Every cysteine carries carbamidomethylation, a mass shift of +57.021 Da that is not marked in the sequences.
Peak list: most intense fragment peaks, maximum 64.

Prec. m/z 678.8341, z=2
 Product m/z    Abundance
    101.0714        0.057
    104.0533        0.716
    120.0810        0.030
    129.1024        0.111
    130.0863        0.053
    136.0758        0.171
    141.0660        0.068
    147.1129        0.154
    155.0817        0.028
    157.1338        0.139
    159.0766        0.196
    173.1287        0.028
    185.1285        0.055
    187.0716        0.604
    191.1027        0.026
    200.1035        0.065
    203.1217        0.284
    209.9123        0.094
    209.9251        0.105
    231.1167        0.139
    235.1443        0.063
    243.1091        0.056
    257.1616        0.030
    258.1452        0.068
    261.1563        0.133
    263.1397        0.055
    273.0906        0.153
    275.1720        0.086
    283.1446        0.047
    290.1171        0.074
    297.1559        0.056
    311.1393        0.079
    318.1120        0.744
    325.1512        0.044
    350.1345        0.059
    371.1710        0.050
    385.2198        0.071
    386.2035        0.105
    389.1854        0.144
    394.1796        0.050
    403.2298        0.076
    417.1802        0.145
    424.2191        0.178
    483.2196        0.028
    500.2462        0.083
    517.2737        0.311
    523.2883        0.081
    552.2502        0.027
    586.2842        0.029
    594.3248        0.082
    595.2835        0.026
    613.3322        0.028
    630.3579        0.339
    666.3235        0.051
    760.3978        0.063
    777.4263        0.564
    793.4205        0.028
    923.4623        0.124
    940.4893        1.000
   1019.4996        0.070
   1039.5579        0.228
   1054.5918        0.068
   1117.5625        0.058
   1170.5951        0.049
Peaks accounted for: imm(Q) = 101.07; imm(M) = 104.05; imm(F) = 120.08; y1-H2O = 129.10; y1-NH3 = 130.09; imm(Y) = 136.08; y1 = 147.11; a2 = 159.08; b2 = 187.07; MV-CO internal = 203.12; MV internal = 231.12; VY-CO internal = 235.14; NQ internal = 243.11; y2-H2O = 257.16; y2-NH3 = 258.15; VY internal = 263.14; y2 = 275.17; YF-CO internal = 283.14; a3 = 290.12; YF internal = 311.14; b3 = 318.11; y3-H2O = 385.22; y3-NH3 = 386.20; a4 = 389.19; MVY internal = 394.18; y3 = 403.23; b4 = 417.18; y4-NH3 = 500.25; y4 = 517.27; VYFL internal = 523.29; y5-NH3 = 613.33; y5 = 630.36; y6-NH3 = 760.40; y6 = 777.43; y7-NH3 = 923.46; y7 = 940.49; y8 = 1039.56; y9 = 1170.60
Possible identities: {"GEMVYFLNQQK": 0.99}
Modified residues: none
Formula: C61H93N15O18S
Mass error: -0.5 ppm
Intensity explained: 81%
Backbone bonds with an ion: 9 of 10
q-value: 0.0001
Taxon: Synechocystis sp.
Precursor neutral mass: 1355.654 Da
Residues whose order the peaks leave open: G1-E2

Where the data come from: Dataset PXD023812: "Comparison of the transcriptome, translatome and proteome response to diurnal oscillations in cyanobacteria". Biological source: Synechocystis sp. PCC 6803 substr. GT-I. Sample conditions: strain: PCC 6803 substrain GT-I; material: cells; medium: BG-11; setting: turbidostat photobioreactor, artificial day-night light regime, 7% CO2. Protease for the digest: trypsin. Fragment spectra were generated by HCD and measured on Q Exactive HF.